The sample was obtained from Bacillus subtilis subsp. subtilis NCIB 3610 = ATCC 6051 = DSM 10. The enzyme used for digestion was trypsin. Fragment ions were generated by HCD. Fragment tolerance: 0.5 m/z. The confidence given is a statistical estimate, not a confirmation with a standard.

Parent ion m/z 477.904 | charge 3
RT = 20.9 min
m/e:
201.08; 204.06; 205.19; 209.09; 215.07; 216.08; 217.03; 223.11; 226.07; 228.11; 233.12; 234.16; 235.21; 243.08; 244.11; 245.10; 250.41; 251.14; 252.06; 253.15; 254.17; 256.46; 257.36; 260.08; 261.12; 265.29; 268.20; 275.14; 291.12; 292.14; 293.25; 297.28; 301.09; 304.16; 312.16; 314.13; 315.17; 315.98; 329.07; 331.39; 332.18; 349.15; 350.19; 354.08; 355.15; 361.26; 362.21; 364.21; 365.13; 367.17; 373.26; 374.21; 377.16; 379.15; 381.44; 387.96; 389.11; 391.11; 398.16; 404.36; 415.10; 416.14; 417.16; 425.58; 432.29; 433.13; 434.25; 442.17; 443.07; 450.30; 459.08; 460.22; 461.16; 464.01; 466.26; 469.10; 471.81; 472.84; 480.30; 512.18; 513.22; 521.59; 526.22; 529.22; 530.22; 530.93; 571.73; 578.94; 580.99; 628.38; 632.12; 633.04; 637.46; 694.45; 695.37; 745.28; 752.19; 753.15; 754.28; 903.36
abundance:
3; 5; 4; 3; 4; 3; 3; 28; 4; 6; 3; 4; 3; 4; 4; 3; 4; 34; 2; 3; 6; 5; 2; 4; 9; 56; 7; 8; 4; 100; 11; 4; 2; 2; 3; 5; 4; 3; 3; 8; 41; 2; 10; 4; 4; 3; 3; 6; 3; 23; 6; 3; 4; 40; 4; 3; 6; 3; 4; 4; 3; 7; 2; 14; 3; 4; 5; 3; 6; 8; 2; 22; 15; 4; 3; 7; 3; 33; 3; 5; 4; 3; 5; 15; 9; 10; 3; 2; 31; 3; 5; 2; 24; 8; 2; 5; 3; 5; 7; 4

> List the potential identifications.
GTLTDHYDPTRR (high)

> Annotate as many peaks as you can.
m/z 265.29: y4++
m/z 331.39: y2
m/z 373.26: b4
m/z 425.58: y10+++
m/z 432.29: y3
m/z 460.22: a5
m/z 472.84: y7++
m/z 529.22: y4
m/z 580.99: y9++
m/z 637.46: y10++
m/z 903.36: b8

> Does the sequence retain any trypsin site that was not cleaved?
The chain stayed uncut after R11, which makes 1.

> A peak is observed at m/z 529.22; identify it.
The peak at m/z 529.22 belongs to y4, i.e. the last 4 residues (PTRR), charge 1+.

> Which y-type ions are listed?
y2, y3, y4, y7, y9 and y10.